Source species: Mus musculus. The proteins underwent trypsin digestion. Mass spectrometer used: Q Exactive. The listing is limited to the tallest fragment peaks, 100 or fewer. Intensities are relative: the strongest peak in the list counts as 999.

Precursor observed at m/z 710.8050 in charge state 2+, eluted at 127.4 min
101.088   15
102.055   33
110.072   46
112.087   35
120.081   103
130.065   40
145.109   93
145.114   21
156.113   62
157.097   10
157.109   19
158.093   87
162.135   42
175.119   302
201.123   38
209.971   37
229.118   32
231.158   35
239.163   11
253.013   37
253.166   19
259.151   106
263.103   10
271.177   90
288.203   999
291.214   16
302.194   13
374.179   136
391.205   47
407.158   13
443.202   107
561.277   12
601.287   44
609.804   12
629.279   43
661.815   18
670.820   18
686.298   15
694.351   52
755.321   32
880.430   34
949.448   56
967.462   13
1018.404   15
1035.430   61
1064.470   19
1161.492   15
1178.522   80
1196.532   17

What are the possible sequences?
(itraq4)-NDS(ph)WGSFDLR (prob. 99%)

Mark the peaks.
175.119: y1
288.203: y2
694.351: y6
880.430: y7
259.151: b1
374.179: b2
157.109: y1-18
158.093: y1-17
271.177: y2-17
949.448: y8-98
1064.470: y9-98
443.202: b3-98
629.279: b4-98
686.298: b5-98
1035.430: b8-98
231.158: a1
661.815: prec-98(2+)
201.123: int(DL-28)
229.118: int(DL)
263.103: int(FD)
407.158: int(GSFD)
112.087: immonium R-17
120.081: immonium F
145.109: cleaved tag

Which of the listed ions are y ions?
y1, y2, y6 and y7.

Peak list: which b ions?
b1 and b2.